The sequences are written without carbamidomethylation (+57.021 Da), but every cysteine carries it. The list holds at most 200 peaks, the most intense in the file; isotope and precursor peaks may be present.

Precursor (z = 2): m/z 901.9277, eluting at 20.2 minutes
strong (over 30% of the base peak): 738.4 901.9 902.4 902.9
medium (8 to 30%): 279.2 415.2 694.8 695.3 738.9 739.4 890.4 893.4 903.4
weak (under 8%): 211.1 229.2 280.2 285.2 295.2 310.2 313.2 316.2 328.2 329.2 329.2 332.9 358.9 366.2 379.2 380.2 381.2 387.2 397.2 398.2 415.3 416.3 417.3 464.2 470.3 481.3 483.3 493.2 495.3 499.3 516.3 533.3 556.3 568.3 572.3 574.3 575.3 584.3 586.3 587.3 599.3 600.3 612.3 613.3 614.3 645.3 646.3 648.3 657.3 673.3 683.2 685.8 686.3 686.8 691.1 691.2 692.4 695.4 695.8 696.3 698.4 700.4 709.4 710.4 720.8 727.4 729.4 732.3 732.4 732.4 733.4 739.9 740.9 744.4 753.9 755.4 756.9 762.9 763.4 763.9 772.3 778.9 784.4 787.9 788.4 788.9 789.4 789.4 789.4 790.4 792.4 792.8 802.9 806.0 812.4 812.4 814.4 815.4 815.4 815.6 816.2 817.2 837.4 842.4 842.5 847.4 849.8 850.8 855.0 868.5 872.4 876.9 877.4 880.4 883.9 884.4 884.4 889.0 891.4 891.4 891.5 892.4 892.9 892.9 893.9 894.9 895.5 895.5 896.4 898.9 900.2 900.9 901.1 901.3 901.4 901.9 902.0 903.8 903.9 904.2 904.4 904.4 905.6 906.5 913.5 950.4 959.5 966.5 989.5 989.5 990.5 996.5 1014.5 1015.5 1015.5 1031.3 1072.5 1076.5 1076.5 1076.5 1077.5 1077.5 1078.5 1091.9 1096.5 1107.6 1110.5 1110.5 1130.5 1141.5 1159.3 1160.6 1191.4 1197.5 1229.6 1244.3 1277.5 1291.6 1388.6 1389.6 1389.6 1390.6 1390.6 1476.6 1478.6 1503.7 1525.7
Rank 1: EVVSPSQSVTGSAGHTPY - very strong
Modifications: none | Calculated monoisotopic mass: 1801.8483 Da | Error: -4.1 ppm | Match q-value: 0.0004 | Organism: Homo sapiens
What each peak is: [(211.1, "b(2)-H2O"), (229.2, "b(2)"), (279.2, "y(2)"), (310.2, "b(3)-H2O"), (328.2, "b(3)"), (380.2, "y(3)"), (387.2, "a(4)"), (397.2, "b(4)-H2O"), (415.2, "b(4)"), (499.3, "y(4)-H2O"), (556.3, "y(5)-H2O"), (574.3, "y(5)"), (575.3, "y(5) isotope"), (599.3, "b(6)"), (600.3, "b(6) isotope"), (645.3, "y(6)"), (646.3, "y(13)++"), (694.8, "y(14)++"), (709.4, "b(7)-H2O"), (727.4, "b(7)"), (732.3, "y(7)"), (738.4, "y(15)++"), (762.9, "b(16)++"), (787.9, "y(16)++"), (789.4, "y(8)"), (814.4, "b(8)"), (872.4, "y(9)-H2O"), (890.4, "y(9)"), (891.4, "y(9) isotope"), (893.4, "precursor-H2O++"), (895.5, "b(9)-H2O"), (913.5, "b(9)"), (989.5, "y(10)"), (996.5, "b(10)-H2O"), (1014.5, "b(10)"), (1015.5, "b(10) isotope"), (1076.5, "y(11)"), (1141.5, "b(12)-NH3"), (1229.6, "b(13)"), (1291.6, "y(13)"), (1388.6, "y(14)"), (1389.6, "y(14) isotope")]

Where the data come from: The sample comes from Homo sapiens. Experimental condition: material: neural retina; clinical group: healthy (no visual impairment). Cleavage enzyme: chymotrypsin. The experiment used timsTOF Pro 2 as its mass spectrometer. MS2 resolution: low (0.5 m/z tolerance).